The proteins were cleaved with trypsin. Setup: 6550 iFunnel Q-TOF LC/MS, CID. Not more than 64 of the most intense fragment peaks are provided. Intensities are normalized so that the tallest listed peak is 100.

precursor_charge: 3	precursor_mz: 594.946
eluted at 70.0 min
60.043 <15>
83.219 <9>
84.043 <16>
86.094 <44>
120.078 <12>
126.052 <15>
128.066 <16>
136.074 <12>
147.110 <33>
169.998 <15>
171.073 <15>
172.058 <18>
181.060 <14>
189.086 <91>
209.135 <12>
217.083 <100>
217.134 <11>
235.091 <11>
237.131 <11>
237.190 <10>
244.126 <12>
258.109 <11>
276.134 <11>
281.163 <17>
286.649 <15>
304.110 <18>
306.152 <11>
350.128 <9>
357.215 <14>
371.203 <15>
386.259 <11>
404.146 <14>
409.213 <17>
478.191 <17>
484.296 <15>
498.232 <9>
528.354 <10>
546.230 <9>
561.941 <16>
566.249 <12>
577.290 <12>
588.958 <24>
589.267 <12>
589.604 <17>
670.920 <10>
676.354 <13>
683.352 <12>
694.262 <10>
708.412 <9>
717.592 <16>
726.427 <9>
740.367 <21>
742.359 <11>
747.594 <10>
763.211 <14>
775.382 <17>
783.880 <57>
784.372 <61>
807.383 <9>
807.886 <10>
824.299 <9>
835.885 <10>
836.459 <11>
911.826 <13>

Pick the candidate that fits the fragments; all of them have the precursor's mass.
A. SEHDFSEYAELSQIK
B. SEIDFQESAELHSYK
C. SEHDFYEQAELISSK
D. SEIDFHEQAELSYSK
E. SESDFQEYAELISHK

Option E, SESDFQEYAELISHK. b and y ion matches: 4 for A, 3 for B, 4 for C, 3 for D and 9 for E.

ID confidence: confident, 99%
Labelled peaks:
immonium L/I: 86.094
immonium F: 120.078
immonium Y: 136.074
y1: 147.110
a2: 189.086
b2: 217.083
int QE: 258.109
int FQ: 276.134
b3: 304.110
y3: 371.203
y4: 484.296
prec-17(3+): 589.267
prec-17(3+) M+1: 589.604
b6: 694.262
y6-18: 708.412
y6: 726.427
y12(2+): 740.367
y13(2+): 783.880